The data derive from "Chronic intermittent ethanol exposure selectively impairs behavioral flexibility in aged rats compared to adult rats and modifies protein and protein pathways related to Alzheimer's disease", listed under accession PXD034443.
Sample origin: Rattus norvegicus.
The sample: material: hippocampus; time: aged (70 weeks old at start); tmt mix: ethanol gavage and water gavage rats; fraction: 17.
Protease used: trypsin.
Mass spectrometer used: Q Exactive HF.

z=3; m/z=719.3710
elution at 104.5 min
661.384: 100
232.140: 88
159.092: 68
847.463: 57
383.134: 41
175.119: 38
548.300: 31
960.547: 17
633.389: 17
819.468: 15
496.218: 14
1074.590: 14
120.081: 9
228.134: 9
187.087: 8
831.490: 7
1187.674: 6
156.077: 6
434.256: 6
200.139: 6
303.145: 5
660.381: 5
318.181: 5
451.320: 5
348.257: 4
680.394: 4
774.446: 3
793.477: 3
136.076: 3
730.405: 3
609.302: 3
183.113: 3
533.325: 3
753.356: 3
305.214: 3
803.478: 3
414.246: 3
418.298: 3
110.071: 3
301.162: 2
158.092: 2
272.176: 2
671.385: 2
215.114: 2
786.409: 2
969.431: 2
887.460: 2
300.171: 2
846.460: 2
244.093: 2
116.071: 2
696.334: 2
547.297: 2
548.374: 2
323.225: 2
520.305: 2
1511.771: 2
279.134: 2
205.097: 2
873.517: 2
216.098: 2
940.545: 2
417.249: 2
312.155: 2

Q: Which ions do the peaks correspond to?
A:
b3: 661.384
y2: 232.140
Imm-W: 159.092
b4: 847.463
y3: 383.134
y1: 175.119
b2: 548.300
b5: 960.547
a3: 633.389
a4: 819.468
y4: 496.218
b6: 1074.590
int. NL: 228.134
b7: 1187.674
b1: 434.256
int. NL-CO: 200.139
y5: 609.302
y7: 753.356
tag ion: 305.214
y1-NH3: 158.092
int. LW-CO: 272.176
y2-NH3: 215.114
y9: 969.431
int. LW: 300.171
y6: 696.334
a2: 520.305

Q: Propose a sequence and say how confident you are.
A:
1) [TMTpro]-ENLWLNLTDGSILC[Trioxidation]GR: 90%

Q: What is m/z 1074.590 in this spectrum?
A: Peak at m/z 1074.590, assigned b6: the first 6 residues (ENLWLN), charge 1+.

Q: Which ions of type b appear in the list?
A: b1, b2, b3, b4, b5, b6 and b7.